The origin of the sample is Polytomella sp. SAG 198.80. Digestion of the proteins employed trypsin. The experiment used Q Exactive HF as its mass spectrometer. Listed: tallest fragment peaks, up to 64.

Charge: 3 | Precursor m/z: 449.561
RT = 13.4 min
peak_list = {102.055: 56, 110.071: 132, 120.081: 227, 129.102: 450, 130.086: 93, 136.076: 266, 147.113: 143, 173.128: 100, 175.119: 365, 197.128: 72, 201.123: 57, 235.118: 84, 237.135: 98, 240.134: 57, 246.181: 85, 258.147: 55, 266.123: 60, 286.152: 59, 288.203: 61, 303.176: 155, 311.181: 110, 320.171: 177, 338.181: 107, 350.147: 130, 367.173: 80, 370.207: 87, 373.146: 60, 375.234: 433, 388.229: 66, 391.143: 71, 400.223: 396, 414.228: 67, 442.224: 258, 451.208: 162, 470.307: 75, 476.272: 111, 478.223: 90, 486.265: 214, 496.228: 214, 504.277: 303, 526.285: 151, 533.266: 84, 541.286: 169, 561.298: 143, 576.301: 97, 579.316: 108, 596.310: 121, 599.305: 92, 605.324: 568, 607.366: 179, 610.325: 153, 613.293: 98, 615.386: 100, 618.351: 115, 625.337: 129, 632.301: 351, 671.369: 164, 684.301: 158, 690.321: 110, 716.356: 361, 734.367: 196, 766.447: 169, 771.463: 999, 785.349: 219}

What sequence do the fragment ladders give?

The precursor ion at m/z 449.561 carries charge 3+, so its neutral mass is 1345.661 Da.

y ladder, starting at 19.018 for water plus a proton, read from the C-terminus:
y1 175.119: +156.101 = R
y2 288.203: +113.084 = L/I
y3 375.234: +87.031 = S
y4 504.277: +129.043 = E
y5 605.324: +101.047 = T
y6 734.367: +129.043 = E
Mass difference, last y ion to MH+: 612.30 = a gap (residues unknown)

For the b series, read from the N-terminus and start from a proton (1.007):
b2 266.123: +265.116 = tentatively H + Q, order unknown
b3 367.173: +101.050 = T

From b 367.173, y 734.367 and the neutral mass: 246.14 = tentatively F + V, order unknown

Result: (265.116 Da)T(246.14 Da)ETESLR, incomplete where a mass is shown. Each L may be isoleucine.

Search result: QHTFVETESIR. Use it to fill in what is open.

265.116 = QH (calculated 265.117)
246.14 = FV (calculated 246.137)
Its calculated mass is 1345.663 Da, and the precursor gives 1345.661.

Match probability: 0.99
Assignments:
- immonium E, 102.055
- immonium H, 110.071
- immonium F, 120.081
- y1, 175.119
- b2, 266.123
- y2, 288.203
- b3-NH3, 350.147
- b3, 367.173
- y3, 375.234
- y4-H2O, 486.265
- b4-H2O, 496.228
- y4, 504.277
- y5, 605.324
- y6-H2O, 716.356
- y6, 734.367